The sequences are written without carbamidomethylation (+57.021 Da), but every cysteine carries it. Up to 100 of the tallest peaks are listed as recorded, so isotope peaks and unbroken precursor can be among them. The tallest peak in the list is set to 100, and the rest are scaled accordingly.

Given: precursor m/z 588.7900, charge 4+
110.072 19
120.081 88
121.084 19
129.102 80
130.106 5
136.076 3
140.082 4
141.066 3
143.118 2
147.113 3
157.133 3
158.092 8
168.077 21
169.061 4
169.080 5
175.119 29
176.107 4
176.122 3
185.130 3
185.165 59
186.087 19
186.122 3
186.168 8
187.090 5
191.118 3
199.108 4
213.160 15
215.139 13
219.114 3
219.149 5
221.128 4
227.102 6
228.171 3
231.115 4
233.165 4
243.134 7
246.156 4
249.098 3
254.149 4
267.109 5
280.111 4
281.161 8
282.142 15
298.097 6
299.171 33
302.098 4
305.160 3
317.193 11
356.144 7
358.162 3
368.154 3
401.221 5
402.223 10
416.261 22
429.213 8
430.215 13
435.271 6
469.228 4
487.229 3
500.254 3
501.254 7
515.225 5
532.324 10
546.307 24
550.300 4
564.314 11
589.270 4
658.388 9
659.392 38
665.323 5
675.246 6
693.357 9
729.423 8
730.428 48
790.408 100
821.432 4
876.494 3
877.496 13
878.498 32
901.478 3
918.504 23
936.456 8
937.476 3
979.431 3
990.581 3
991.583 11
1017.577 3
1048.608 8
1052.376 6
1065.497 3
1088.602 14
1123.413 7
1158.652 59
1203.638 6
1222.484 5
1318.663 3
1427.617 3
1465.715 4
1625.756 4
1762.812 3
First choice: IVFTEHCFN[Deamidated]DAVKPEEIFR (confidence 99%)
Molecular formula: C107H158N26O32S | Monoisotopic mass: 2351.1256 Da | Precursor mass error: +2.2 ppm | Share of listed intensity explained: 41% | Bond coverage: 13 of 18 | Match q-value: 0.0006 | Source protein: E3 ubiquitin-protein ligase (LOC118264759, A0A2H1VK71) | Taxon: Spodoptera frugiperda | Precursor neutral mass: 2351.131 Da
Fragment ions: 110.072 (immonium H) | 120.081 (immonium F) | 121.084 (immonium F 13C) | 158.092 (y(1)-NH3) | 175.119 (y(1)) | 176.122 (y(1) 13C) | 185.165 (a(2)) | 186.168 (a(2) 13C) | 213.160 (b(2)) | 302.098 (N[Deamidated]DA internal) | 305.160 (y(2)-NH3) | 356.144 (PEE internal) | 368.154 (TEH internal) | 435.271 (y(3)) | 469.228 (PEEI internal) | 515.225 (FTEH internal) | 546.307 (y(4)-H2O) | 564.314 (y(4)) | 693.357 (y(5)) | 790.408 (y(6)) | 901.478 (y(7)-NH3) | 918.504 (y(7)) | 1017.577 (y(8)) | 1088.602 (y(9)) | 1203.638 (y(10)) | 1318.663 (y(11)) | 1625.756 (y(13)) | 1762.812 (y(14))

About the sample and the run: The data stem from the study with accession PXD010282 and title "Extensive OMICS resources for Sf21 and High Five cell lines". Organisms in this study: Spodoptera frugiperda and Trichoplusia ni. Experimental condition: strain: Sf21; material: cells; extract: tryptic peptides, high pH reversed-phase prefractionated; method: MaxQuant Andromeda peak list, HCD FTMS. Proteins were digested with trypsin. The software merged each recognised isotope cluster into one peak at charge 1.